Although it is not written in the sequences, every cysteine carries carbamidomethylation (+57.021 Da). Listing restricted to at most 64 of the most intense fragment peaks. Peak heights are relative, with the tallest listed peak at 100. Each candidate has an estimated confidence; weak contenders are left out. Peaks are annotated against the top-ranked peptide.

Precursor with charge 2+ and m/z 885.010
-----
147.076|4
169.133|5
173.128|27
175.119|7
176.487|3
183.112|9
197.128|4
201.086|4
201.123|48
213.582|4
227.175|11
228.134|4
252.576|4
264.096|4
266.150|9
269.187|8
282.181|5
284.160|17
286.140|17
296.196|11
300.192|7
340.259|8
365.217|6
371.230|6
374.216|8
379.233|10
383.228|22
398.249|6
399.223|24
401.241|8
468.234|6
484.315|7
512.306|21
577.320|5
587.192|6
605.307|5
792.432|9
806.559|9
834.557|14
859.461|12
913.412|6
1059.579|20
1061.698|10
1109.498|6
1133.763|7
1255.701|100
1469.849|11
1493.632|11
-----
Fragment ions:
mz,ion
175.119,y1
374.216,y3
859.461,y8
1059.579,y10
1255.701,y12
201.123,b2
300.192,b3
401.241,b4
183.112,b2-18
282.181,b3-18
383.228,b4-18
173.128,a2
169.133,PV-28 internal
197.128,PV internal
201.086,EA internal
266.150,PVS-18 internal
284.160,PVS internal
371.230,LSAV internal
399.223,AVVE internal
Candidates, best first:
  SLVTLPVSLSAVVEAQR	99%
Modifications: none
Chemical formula: C78H137N21O25
Calculated monoisotopic mass: 1768.0094 Da
Protein match: Pyruvate dehydrogenase complex protein X component, mitochondrial (MMYC01_209431, A0A175VRF7)
Residues: 270-286
Protein's organism: Madurella mycetomatis

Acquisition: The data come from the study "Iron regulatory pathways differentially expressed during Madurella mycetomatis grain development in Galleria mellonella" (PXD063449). The sample was sourced from Madurella mycetomatis. Conditions of this sample: strain: MM55; material: mycelia; treatment: iron limitation; time: 7 days; medium: iron-deplete yeast nitrogen base with glucose and glutamine, pH 6.5; extract: SDS lysate, FASP tryptic digest. Digested with trypsin. The spectra come from Q Exactive, and fragmentation was by HCD.